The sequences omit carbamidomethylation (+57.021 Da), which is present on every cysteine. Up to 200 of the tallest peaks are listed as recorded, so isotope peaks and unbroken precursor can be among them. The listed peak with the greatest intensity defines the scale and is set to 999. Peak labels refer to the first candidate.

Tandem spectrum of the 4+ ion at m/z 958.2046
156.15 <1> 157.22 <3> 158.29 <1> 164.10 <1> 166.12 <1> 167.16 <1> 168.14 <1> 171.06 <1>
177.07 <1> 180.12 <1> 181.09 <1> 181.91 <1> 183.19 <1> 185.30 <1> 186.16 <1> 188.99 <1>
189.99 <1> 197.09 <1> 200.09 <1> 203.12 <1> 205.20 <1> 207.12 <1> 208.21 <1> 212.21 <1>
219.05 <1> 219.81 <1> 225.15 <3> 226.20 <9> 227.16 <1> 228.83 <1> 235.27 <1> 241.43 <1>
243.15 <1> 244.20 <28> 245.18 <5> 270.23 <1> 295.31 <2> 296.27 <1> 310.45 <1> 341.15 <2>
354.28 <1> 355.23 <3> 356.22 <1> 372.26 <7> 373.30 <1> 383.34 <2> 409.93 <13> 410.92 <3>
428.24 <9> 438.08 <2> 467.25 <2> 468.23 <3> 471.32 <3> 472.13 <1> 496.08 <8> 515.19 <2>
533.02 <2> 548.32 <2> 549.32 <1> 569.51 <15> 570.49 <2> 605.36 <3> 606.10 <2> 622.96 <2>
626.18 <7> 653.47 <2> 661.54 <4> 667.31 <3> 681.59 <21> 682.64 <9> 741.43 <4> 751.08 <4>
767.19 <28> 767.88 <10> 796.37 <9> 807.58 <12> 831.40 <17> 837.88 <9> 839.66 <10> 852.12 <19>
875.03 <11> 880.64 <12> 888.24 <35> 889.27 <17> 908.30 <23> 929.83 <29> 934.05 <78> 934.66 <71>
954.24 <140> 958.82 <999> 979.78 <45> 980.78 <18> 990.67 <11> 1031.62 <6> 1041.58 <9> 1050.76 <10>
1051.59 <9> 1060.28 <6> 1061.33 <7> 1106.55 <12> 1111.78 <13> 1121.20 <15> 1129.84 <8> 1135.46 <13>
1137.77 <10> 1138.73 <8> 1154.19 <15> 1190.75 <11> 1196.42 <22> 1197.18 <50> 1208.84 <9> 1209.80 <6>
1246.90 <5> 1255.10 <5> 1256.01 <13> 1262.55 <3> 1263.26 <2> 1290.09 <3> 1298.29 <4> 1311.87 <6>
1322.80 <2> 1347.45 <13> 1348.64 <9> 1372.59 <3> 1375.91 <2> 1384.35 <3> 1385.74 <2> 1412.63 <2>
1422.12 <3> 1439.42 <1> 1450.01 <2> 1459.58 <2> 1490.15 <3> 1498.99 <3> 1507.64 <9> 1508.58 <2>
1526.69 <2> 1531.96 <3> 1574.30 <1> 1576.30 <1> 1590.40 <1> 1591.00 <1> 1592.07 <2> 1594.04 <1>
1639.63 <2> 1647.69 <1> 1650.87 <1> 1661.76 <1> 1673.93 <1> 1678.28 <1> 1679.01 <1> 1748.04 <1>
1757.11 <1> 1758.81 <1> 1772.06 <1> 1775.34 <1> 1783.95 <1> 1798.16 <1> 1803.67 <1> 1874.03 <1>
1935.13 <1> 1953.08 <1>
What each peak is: y(2)-18 = 226.20, y(2) = 244.20, y(3) = 372.26, y(3) isotope = 373.30, y(7)^2 = 409.93, y(4) = 471.32, y(4) isotope = 472.13, y(10)^2 = 569.51, y(12)^2 = 661.54, y(6) = 681.59, y(6) isotope = 682.64, y(16)^2 = 839.66, y(17)^2 = 888.24, y(9) = 990.67, y(30)^3 = 1060.28, b(21)-17^2 = 1111.78, y(10) = 1137.77, y(10) isotope = 1138.73, y(11)-18 = 1190.75, y(11) = 1208.84, y(11) isotope = 1209.80, b(25)-98^2 = 1262.55
Candidates:
  SPQNSHSHSTPSSSVRPNS[+79.9663]PSPTALAFGDHPIVQPK isolated at M+1 | unlikely, 20%
  SPQN[+0.9840]SHSHSTPSSS[+79.9663]VRPNSPSPTALAFGDHPIVQPK | unlikely, 20%
  SPQNSHSHST[+79.9663]PSSSVRPNSPSPTALAFGDHPIVQPK isolated at M+1 | unlikely, 15%
  S[+79.9663]PQNSHSHSTPSSSVRPNSPSPTALAFGDHPIVQPK isolated at M+1 | unlikely, 10%
  something else | unlikely, 35%
Neutral mass: 3828.789 Da (M+1 peak)

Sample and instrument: Sample origin: Homo sapiens. Sample conditions: strain: HEK293T; material: cells; treatment: tandem affinity purification with SFB-TLK1 bait; extract: streptavidin and S-protein affinity purified complexes. The enzyme used for digestion was trypsin. The mass spectrometer used for acquisition was Orbitrap Fusion Lumos. The fragment scans are low resolution (about ±0.5 m/z).